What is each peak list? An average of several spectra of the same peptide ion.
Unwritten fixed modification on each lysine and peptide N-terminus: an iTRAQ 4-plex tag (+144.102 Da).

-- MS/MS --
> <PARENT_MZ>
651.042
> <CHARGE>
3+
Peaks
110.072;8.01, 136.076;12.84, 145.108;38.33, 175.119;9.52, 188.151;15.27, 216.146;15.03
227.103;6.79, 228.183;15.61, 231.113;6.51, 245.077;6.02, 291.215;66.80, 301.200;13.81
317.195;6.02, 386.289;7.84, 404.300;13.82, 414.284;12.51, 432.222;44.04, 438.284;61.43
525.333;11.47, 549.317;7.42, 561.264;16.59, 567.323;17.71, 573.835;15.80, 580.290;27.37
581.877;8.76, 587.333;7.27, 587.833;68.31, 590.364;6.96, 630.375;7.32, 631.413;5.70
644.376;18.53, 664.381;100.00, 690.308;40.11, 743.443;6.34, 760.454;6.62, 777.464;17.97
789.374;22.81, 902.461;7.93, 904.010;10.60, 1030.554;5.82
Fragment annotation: 291.215 is y1 | 438.284 is y2 | 567.323 is y3 | 664.381 is y4 | 777.464 is y5 | 525.333 is y6(2+) | 581.877 is y7(2+) | 631.413 is y8(2+) | 760.454 is y10(2+) | 216.146 is b1 | 317.195 is b2 | 432.222 is b3 | 561.264 is b4 | 690.308 is b5 | 789.374 is b6 | 902.461 is b7 | 587.833 is b8(2+) | 644.376 is b9(2+) | 549.317 is y3-18 | 188.151 is a1 | 227.103 is int PE | 245.077 is int DE | 386.289 is int IK | 145.108 is tag ion
Putative peptide: ATDEEVIKLPEFK [very strong, 99%]
Mods: only the fixed ones; Chemical formula: C81[13C]9H147N18[15N]3O26; Calculated mass: 1950.1039 Da; Bonds covered: 12 of 12; Order not shown by the fragments: none

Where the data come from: Source organism: Plasmodium falciparum. Fragmentation | HCD.